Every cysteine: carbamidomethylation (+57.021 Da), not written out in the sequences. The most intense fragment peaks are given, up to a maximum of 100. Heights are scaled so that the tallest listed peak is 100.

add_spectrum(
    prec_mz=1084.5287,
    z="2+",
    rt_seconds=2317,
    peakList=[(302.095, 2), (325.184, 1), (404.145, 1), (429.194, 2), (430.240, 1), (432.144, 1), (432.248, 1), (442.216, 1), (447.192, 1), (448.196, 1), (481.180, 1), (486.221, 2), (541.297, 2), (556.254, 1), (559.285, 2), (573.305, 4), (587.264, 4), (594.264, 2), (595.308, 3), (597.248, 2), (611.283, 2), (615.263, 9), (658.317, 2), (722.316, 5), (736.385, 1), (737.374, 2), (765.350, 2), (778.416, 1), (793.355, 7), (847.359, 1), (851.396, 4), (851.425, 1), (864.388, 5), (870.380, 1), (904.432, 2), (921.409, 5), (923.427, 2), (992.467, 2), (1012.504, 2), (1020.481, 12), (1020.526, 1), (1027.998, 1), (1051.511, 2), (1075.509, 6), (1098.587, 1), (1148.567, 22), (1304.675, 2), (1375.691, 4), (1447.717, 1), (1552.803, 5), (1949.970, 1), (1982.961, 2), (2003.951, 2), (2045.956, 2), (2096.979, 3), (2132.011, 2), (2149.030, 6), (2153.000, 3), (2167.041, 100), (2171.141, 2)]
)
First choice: AM[Oxidation]LDFQAAGVPTVDYGNNIR
Probability correct: 99%
Modifications: oxidation on M2
Chemical formula: C94H146N26O31S
Calculated mass: 2167.0368 Da
Precursor mass error: +2.8 ppm
Matched intensity: 33%
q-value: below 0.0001
Source protein: Urocanate hydratase (hutU, B8H2R9)
Residues: 307-326
Taxon: Caulobacter vibrioides
Measured neutral mass: 2167.043 Da
Labelled peaks:
- 1148.567: y10
- 1020.481: b10
- 793.355: b7
- 1075.509: precursor-H2O++
- 722.316: b6
- 921.409: b9
- 864.388: b8
- 573.305: y5
- 1375.691: y13
- 851.396: y7
- 2096.979: y19
- 1051.511: y9
- 1304.675: y12
- 658.317: b6-CH4SO
- 594.264: b5
- 736.385: y6
- 1949.970: y18
- 325.184: internal AGVP
- 847.359: b8-NH3
- 447.192: b4
Probably co-isolated: LAENGEPGTTIAGNFVYVDAK, charge 2, m/z 1083.54; its peaks: y4 432.248, y5 595.308, y9 1012.504, y15 1552.803

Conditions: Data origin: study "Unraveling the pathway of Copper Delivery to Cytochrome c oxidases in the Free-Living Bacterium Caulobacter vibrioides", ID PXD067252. Species sampled: Caulobacter vibrioides NA1000. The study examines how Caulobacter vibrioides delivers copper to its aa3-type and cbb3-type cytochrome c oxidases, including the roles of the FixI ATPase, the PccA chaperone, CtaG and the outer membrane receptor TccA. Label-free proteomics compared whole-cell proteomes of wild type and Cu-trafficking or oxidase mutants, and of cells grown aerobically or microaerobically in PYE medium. Protease for the digest: trypsin. Tandem mass spectra were obtained on timsTOF Pro.